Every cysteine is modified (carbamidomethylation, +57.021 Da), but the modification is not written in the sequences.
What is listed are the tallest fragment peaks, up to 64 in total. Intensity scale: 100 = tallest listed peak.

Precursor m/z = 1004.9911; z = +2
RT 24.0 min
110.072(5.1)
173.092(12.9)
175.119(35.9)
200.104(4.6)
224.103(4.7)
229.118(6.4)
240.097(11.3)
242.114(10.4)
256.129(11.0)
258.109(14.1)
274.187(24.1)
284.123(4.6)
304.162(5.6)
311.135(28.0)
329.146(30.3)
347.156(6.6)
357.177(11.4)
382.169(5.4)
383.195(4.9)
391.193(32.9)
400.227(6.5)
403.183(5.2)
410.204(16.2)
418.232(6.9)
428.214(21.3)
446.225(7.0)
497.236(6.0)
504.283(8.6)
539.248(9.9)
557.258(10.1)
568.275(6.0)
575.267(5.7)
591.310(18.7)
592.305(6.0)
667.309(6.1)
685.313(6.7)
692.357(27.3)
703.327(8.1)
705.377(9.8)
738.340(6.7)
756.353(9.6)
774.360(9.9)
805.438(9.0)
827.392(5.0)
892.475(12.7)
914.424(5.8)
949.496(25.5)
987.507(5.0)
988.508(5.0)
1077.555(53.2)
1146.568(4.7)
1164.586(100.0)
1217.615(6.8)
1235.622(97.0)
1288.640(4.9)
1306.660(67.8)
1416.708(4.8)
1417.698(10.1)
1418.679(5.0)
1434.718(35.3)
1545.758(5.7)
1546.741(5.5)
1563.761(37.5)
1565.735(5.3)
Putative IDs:
#1 ATSSVEQAASAGGSITSISER, high, 99%
Formula: C80H137N25O35; Theoretical neutral mass: 2007.9709 Da; Precursor error: -1.6 ppm; Explained intensity: 82%; Backbone bonds with an ion: 16 of 20; Order not shown by the fragments: A1-T2, A11-G12, S17-I18
Peaks accounted for:
- 173.092: b_2
- 175.119: y_1
- 200.104: int(QA)
- 229.118: int(VE)
- 240.097: int(EQ-H2O)
- 242.114: b_3-H2O
- 258.109: int(EQ)
- 304.162: y_2
- 329.146: b_4-H2O
- 347.156: b_4
- 357.177: int(VEQ)
- 391.193: y_3
- 403.183: int(SSVE)
- 418.232: a_5
- 428.214: b_5-H2O
- 446.225: b_5
- 557.258: b_6-H2O
- 575.267: b_6
- 591.310: y_5
- 685.313: b_7-H2O
- 692.357: y_6
- 703.327: b_7
- 756.353: b_8-H2O
- 774.360: b_8
- 805.438: y_7
- 827.392: b_9-H2O
- 892.475: y_8
- 914.424: b_10-H2O
- 949.496: y_9
- 988.508: y_10-H2O
- 1077.555: y_11
- 1146.568: y_12-H2O
- 1164.586: y_12
- 1217.615: y_13-H2O
- 1235.622: y_13
- 1288.640: y_14-H2O
- 1306.660: y_14
- 1416.708: y_15-H2O
- 1417.698: y_15-NH3
- 1418.679: b_16
- 1434.718: y_15
- 1545.758: y_16-H2O
- 1546.741: y_16-NH3
- 1563.761: y_16

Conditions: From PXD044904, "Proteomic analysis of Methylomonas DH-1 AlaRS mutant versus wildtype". The sample is from Methylomonas sp. Conditions of this sample: strain: DH-1; material: cells; medium: nitrate mineral salts medium with 20% methane. Proteins were cut into peptides with trypsin. Peptides were fragmented with HCD and the spectra were recorded on Q Exactive Plus.